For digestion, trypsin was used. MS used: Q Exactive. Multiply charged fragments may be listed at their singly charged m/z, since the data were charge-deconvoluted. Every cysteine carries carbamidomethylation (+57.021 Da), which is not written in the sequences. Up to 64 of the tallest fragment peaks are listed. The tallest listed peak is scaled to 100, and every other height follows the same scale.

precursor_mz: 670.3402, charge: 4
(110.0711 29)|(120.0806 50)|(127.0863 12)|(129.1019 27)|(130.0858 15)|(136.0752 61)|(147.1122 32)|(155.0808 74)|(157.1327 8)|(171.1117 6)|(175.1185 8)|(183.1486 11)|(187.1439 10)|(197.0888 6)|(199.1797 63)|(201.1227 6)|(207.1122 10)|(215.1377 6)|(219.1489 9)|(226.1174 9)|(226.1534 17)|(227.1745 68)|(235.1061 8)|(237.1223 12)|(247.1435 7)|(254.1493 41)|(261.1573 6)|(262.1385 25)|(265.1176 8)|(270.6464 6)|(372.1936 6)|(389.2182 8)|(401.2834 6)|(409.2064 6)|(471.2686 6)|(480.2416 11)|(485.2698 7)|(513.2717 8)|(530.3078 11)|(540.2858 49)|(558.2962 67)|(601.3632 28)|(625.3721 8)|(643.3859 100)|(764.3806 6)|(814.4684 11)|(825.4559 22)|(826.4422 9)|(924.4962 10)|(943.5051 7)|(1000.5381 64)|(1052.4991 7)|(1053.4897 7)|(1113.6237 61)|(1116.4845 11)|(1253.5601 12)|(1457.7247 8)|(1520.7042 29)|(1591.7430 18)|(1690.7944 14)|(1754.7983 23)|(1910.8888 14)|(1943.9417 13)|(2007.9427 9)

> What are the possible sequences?
RGGTVSIPGVYAGPIHGFLM(ox)GDAFDK
Conf.: very high

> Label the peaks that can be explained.
b6	558.2962
imm(Y)	136.0752
imm(F)	120.0806
b6-H2O	540.2858
internal PGV	254.1493
y1	147.1122
imm(H)	110.0711
y14	1520.7042
y1-H2O	129.1019
y2	262.1385
y16	1754.7983
b9	825.4559
y15	1591.7430
y1-NH3	130.0858
y18	1910.8888
y19-CH4SO	1943.9417
y11	1253.5601
y4	480.2416
y10	1116.4845
internal AGP	226.1174
y19	2007.9427
y20-NH3(2+)	1052.4991
y3	409.2064
b5	471.2686
b4	372.1936
b6-H2O(2+)	270.6464

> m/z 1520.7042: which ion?
For m/z 1520.7042, the assignment is y14: the last 14 residues (GPIHGFLMGDAFDK), charge 1+.

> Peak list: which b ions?
b4, b5, b6 and b9.

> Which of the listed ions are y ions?
y1, y2, y3, y4, y10, y11, y14, y15, y16, y18 and y19.